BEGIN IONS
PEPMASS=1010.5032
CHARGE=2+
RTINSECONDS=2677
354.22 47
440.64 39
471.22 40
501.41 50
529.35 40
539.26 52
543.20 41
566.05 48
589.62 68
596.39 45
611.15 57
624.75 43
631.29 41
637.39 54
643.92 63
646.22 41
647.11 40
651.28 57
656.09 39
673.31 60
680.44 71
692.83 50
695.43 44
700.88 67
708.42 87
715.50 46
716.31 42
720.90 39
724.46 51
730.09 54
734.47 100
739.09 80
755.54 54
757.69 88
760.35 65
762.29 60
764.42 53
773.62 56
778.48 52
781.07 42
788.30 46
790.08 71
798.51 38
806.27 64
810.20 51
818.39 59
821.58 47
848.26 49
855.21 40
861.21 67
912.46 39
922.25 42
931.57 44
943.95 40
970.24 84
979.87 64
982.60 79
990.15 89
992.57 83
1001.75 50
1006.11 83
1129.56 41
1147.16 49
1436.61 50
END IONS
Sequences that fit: {"(pyro)-QVLNTADMANMNSIIFVR": "strong, 90%"}
Molecular formula: C87H142N24O27S2
Share of listed intensity explained: 6%
Backbone bonds with an ion: 2 of 17
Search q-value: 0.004
Neutral mass: 2018.992 Da
Residues the ladder does not order: Q1-T5, A6-N12, S13-R18
Ion assignments:
734.47 y6
539.26 b5
1001.75 precursor-H2O^2+

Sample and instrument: Recorded for this sample: organism: enrichment culture (Acetobacterium wieringae and Comamonas sp.); material: cells; medium: H2/bicarbonate minimal medium; treatment: no isoprene; time: 10 days. The protease here was trypsin. Measured on Orbitrap Fusion Lumos (HCD). MS2 resolution: low (0.5 m/z tolerance).